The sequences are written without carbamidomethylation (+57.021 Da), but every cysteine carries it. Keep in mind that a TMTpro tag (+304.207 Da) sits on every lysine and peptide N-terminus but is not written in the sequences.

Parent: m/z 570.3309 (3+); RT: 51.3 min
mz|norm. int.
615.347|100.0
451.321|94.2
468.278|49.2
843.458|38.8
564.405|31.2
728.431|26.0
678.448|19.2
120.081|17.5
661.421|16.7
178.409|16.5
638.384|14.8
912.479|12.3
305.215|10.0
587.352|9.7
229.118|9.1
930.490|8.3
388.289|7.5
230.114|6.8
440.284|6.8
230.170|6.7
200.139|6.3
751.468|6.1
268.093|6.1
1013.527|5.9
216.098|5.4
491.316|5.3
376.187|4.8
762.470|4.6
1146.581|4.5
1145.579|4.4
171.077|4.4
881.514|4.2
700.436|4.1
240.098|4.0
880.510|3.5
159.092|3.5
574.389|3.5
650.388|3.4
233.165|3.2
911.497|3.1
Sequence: YFIDSTNLK (firm, 99%)
Mods: only the fixed ones
Intensity explained: 82%
Backbone bonds with an ion: 8 of 8
What each peak is: 451.321: y1 +K, 564.405: y2 +L, 678.448: y3 +N, 468.278: b1 +Y, 615.347: b2 +F, 728.431: b3 +I, 843.458: b4 +D, 930.490: b5 +S, 1145.579: b7 +TN, 661.421: y3-NH3, 762.470: y4-NH3, 912.479: b5-H2O, 1013.527: b6-H2O, 440.284: a1, 587.352: a2, 700.436: a3, 216.098: internal TN, 229.118: internal ID, 376.187: internal FID, 120.081: imm F, 305.215: intact tag, 1146.581: b7 13C

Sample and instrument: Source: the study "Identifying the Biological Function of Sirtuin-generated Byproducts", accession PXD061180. Taxon: Homo sapiens. Proteins were subjected to digestion with trypsin. The instrument was Orbitrap Fusion Lumos, and the fragmentation method was HCD.